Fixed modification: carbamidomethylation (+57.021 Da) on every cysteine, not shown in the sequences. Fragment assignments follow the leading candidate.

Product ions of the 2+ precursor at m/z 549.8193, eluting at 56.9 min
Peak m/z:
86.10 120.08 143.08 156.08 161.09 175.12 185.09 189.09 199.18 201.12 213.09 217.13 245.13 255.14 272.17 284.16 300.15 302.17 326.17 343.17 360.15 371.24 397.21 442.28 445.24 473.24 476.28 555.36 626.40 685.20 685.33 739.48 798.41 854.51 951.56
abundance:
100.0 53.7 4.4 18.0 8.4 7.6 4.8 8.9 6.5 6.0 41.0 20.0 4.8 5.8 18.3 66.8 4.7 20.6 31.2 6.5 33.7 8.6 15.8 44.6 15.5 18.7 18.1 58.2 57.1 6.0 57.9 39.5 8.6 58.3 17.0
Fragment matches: 175.12 = y1; 272.17 = y2; 371.24 = y3; 442.28 = y4; 555.36 = y5; 626.40 = y6; 739.48 = y7; 854.51 = y8; 951.56 = y9; 476.28 = y9^2; 245.13 = b2; 360.15 = b3; 255.14 = y2-NH3; 217.13 = a2; 185.09 = internal PD-CO; 213.09 = internal PD; 300.15 = internal DLA; 326.17 = internal PDL; 397.21 = internal PDLA; 86.10 = imm(L/I); 120.08 = imm(F)
Best candidate: FPDLALAVPR, confident, 99%
Chemical formula: C52H83N13O13
Calculated mass: 1097.6233 Da
Mass error: +0.7 ppm
Intensity explained: 72%
Backbone bonds with an ion: 9 of 9
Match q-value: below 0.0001
Protein: Cytochrome P450 (RAM_03315, A0A9R0NR81)
Residues: 393-402
Measured neutral mass: 1097.624 Da

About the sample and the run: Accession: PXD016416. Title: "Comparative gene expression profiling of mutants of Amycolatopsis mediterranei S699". Sample source (organism): Amycolatopsis mediterranei S699. Recorded for this sample: material: cells. The protease here was trypsin. Run on Q Exactive.